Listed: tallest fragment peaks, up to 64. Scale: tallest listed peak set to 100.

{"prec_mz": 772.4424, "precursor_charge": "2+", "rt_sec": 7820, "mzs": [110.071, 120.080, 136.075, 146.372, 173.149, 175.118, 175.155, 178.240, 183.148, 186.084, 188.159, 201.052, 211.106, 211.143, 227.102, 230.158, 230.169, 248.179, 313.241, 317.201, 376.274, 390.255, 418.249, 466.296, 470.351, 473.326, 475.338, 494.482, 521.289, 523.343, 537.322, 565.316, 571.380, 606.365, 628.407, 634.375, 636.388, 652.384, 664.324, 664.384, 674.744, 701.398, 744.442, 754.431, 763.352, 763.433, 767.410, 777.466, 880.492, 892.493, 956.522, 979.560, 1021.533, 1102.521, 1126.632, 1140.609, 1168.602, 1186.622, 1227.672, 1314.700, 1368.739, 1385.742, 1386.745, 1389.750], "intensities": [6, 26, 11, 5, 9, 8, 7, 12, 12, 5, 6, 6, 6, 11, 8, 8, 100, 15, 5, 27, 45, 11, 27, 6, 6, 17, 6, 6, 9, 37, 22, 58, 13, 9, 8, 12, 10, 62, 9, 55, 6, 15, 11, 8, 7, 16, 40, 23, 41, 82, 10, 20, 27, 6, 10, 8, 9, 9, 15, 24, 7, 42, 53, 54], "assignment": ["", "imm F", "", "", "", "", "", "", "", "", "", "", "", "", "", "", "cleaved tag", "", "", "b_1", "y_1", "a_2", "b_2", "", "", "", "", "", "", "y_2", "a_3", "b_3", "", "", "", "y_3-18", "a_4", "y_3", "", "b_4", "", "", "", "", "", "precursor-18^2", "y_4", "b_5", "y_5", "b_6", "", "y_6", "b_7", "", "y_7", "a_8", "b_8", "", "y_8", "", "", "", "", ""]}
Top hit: (+229.16)-STFVLDEFK(+229.16), very high, 99%
Mods: a TMT 6/10/11-plex tag on the N-terminus and a TMT 6/10/11-plex tag on K9
Chemical formula: C67[13C]8H116N12[15N]2O20
Calculated monoisotopic mass: 1542.8699 Da
Intensity explained: 62%
Bond coverage: 8 of 8
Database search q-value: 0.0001
Precursor neutral mass: 1542.870 Da
Residues the ladder does not order: none

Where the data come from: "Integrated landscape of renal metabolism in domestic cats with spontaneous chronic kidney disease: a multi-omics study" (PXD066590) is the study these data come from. Sample organism: Felis catus. Sample conditions: material: kidney cortex. Digested with trypsin. Recorded on Orbitrap Fusion Lumos.